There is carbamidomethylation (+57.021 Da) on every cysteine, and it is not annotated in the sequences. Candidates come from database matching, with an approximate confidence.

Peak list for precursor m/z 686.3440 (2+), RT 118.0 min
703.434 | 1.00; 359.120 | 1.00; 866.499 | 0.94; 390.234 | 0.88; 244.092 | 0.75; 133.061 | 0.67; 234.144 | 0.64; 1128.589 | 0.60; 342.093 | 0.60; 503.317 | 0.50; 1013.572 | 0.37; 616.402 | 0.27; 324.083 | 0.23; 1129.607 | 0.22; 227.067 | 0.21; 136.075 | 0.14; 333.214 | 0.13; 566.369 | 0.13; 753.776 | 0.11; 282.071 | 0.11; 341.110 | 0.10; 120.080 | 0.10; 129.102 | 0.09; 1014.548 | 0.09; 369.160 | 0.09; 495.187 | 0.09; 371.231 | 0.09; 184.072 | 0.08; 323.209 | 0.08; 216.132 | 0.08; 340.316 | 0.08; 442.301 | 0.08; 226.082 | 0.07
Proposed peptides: {"DQDFYSLLGVSK": 0.99}
Modifications: none
Formula: C62H94N14O21
Calculated mass: 1370.6718 Da
Mass error: +1.2 ppm
Cleavages seen: 9 of 11
Organism: Homo sapiens
Specificity: one end was not made by the enzyme
Order not fixed by the main ion series: D1-Q2, S11-K12
Identified fragments: 703.434 -> y7, 359.120 -> b3, 866.499 -> y8, 390.234 -> y4, 244.092 -> b2, 234.144 -> y2, 1128.589 -> y10, 342.093 -> b3-NH3, 503.317 -> y5, 1013.572 -> y9, 616.402 -> y6, 227.067 -> b2-NH3, 136.075 -> Imm-Y, 333.214 -> y3, 341.110 -> b3-H2O, 120.080 -> Imm-F, 129.102 -> y1-H2O, 371.231 -> int. SLLG, 216.132 -> y2-H2O, 226.082 -> b2-H2O

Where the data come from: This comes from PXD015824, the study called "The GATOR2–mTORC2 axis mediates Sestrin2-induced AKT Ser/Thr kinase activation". This sample is of Homo sapiens origin. Experimental condition: strain: HepG2; material: cell lysate; extract: anti-Flag pull-down; time: 24 h after adenovirus. Cleaved with trypsin. Instrument: Orbitrap Fusion (fragmentation by HCD).